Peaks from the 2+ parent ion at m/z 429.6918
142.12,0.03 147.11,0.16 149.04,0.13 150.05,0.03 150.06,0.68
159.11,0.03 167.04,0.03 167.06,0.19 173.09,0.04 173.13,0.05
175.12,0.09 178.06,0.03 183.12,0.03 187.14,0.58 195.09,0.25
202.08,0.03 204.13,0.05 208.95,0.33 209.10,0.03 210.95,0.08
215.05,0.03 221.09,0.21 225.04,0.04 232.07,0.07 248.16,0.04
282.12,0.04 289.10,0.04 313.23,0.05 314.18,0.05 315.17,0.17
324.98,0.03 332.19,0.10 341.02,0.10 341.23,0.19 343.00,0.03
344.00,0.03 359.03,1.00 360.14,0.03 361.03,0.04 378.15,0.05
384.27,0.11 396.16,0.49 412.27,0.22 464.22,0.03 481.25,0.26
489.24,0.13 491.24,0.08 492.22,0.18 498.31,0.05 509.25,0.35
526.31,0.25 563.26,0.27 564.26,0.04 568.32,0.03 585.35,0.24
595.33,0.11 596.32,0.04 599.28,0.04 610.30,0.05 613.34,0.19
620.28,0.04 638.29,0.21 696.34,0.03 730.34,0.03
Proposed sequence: HGSNIEAM
Estimated probability: 0.99
Mods: none
Molecular formula: C34H55N11O13S
Monoisotopic mass: 857.3702 Da
Precursor error: -1.3 ppm
Matched intensity: 35%
Bond coverage: 6 of 7
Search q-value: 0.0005
Taxon: Homo sapiens
Measured neutral mass: 857.369 Da
Cleavage: one end was not made by the enzyme
Fragment assignments:
150.06,y1
396.16,b4
509.25,b5
481.25,a5
195.09,b2
638.29,b6
221.09,y2
492.22,b5-NH3
315.17,int(SNI)
491.24,b5-H2O
378.15,b4-H2O
610.30,a6
620.28,b6-H2O
282.12,b3

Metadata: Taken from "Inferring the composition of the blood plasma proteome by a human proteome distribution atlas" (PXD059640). Biological source: Homo sapiens. Cells homogenized with silica beads in PBS; whole lysate separated by SDS-PAGE, lane cut into 10 slices, reduced, alkylated, in-gel trypsin digestion; label-free LC-MS/MS on Q Exactive Plus. Cleavage enzyme: trypsin. MS/MS fragmentation: HCD.